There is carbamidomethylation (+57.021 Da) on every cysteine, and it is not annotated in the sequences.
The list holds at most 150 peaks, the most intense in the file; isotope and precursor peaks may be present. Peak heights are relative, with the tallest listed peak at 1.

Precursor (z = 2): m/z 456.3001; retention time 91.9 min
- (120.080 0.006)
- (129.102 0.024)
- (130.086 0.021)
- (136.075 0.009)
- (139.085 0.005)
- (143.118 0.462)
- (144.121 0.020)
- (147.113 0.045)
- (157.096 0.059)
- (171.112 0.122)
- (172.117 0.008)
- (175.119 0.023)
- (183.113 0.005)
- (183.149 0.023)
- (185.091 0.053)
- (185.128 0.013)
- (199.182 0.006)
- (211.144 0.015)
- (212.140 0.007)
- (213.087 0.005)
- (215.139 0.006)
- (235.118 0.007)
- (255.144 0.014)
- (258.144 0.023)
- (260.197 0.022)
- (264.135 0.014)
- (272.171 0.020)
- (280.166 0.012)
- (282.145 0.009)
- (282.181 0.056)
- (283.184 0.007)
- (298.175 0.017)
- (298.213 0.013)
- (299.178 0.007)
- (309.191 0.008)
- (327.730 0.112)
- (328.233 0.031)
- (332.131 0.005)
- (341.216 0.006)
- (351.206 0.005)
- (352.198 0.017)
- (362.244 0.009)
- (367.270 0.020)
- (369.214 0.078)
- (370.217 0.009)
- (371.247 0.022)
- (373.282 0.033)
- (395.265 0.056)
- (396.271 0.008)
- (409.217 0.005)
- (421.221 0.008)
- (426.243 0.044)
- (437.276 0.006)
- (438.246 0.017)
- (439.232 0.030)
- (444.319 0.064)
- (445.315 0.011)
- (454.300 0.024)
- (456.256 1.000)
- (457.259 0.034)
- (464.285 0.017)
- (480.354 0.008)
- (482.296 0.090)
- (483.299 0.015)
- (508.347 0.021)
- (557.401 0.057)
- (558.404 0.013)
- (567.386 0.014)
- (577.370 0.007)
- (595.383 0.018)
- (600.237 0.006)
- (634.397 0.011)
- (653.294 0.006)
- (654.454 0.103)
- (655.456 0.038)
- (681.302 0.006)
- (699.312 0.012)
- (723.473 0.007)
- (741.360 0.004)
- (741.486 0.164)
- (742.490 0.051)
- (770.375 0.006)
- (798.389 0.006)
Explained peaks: 147.113 is y1, 260.197 is y2, 373.282 is y3, 444.319 is y4, 557.401 is y5, 654.454 is y6, 327.730 is y6++, 741.486 is y7, 371.247 is y7++, 171.112 is b2, 258.144 is b3, 129.102 is y1-H2O, 130.086 is y1-NH3, 723.473 is y7-H2O, 362.244 is y7-H2O++, 634.397 is b7-H2O, 143.118 is a2, 157.096 is int SP-CO, 183.149 is int PL-CO, 185.091 is int SP, 185.128 is int LA, 211.144 is int PL, 280.166 is int ISP-H2O, 282.181 is int PLA, 298.175 is int ISP, 298.213 is int LAL, 369.214 is int SPLA, 395.265 is int PLAL, 508.347 is int PLALI, 144.121 is a2 M+1, 172.117 is b2 M+1, 283.184 is int PLA M+1, 299.178 is int ISP M+1, 328.233 is y6++ M+1, 370.217 is int SPLA M+1, 396.271 is int PLAL M+1, 558.404 is y5 M+1, 655.456 is y6 M+1, 742.490 is y7 M+1
Suggested sequence: GISPLALIK
Reliability: 0.99
Modified residues: none | Monoisotopic mass: 910.5852 Da | Error: +0.5 ppm | Share of listed intensity explained: 55% | Cleavages seen: 7 of 8 | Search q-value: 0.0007 | Species: Homo sapiens | Specificity: one end was not made by the enzyme | Stretches of unproven order: G1-I2

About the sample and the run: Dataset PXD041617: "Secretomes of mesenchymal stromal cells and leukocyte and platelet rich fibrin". The sample was sourced from Homo sapiens. Conditions of this sample: material: L-PRF conditioned medium; extract: conditioned medium, 3 kDa ultrafiltration. The proteins were cleaved with trypsin. Tandem mass spectra were obtained on LTQ Orbitrap Elite by means of HCD fragmentation.